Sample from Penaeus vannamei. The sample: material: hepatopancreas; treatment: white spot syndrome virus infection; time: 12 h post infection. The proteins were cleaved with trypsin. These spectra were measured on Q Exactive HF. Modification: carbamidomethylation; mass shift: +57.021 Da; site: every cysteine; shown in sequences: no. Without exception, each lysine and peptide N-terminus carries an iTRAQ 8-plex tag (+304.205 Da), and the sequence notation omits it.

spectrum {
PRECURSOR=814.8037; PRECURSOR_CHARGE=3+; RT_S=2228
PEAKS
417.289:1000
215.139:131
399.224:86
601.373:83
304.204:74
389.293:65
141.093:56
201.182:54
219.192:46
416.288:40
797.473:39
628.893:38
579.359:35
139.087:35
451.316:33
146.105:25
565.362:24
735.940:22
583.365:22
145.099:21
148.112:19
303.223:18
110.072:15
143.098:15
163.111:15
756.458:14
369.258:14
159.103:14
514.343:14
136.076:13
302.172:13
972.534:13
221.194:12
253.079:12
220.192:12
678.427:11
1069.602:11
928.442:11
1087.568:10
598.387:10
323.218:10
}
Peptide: KVTGYVVDSEGTFK
Confidence: very likely, 90%
Modified residues: only the fixed ones
Formula: C90[13C]21H180N25[15N]3O32
Theoretical neutral mass: 2441.3934 Da
Share of listed intensity explained: 10%
Cleavages seen: 8 of 13
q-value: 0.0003
Species: Penaeus vannamei
Measured neutral mass: 2441.389 Da
Assigned peaks:
451.32 y1
598.39 y2
756.46 y4
972.53 y6
1087.57 y7
369.26 b1 2+
579.36 b5 2+
628.89 b6 2+
678.43 b7 2+
735.94 b8 2+
136.08 immonium Y